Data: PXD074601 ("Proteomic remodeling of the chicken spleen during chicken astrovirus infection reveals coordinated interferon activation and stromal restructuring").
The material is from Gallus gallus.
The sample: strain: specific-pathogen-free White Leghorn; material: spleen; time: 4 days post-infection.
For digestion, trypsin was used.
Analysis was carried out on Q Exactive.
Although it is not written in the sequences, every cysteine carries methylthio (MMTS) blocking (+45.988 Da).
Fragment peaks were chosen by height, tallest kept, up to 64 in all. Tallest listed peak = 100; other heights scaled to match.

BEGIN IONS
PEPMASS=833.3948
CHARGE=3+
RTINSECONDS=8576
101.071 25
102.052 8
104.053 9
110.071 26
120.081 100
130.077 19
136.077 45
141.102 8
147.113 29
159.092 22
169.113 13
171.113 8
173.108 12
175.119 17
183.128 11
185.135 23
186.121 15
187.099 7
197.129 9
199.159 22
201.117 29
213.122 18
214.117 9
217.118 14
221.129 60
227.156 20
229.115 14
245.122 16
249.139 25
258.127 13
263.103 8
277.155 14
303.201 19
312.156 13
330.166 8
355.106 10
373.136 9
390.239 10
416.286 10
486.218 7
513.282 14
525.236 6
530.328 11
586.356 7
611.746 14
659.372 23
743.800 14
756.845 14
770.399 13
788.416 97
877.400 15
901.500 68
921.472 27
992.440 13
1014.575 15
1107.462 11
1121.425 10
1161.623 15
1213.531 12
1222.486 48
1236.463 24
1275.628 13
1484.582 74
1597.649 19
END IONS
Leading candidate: TFDDRLEDDDFDLIEENLGVK
Match confidence: fairly high
Formula: C108H164N26O42
Precursor error: +5.2 ppm
Share of listed intensity explained: 50%
Cleavages seen: 12 of 20
From protein: Transcription elongation factor SPT6 (SUPT6H, A0A8V1AIS5)
Position in protein: 90-110
Protein's organism: Gallus gallus
Neutral mass: 2497.163 Da
Fragment assignments: imm F at 120.081, y1 at 147.113, int(LG) at 171.113, a2 at 221.129, int(FD) at 263.103, y3 at 303.201, int(EEN) at 373.136, y4 at 416.286, int(IEEN) at 486.218, y5 at 530.328, b10^2 at 611.746, y6 at 659.372, y7-18 at 770.399, y7 at 788.416, b7 at 877.400, y8 at 901.500, b8 at 992.440, y9 at 1014.575, b9 at 1107.462, b10 at 1222.486, b12 at 1484.582, b13 at 1597.649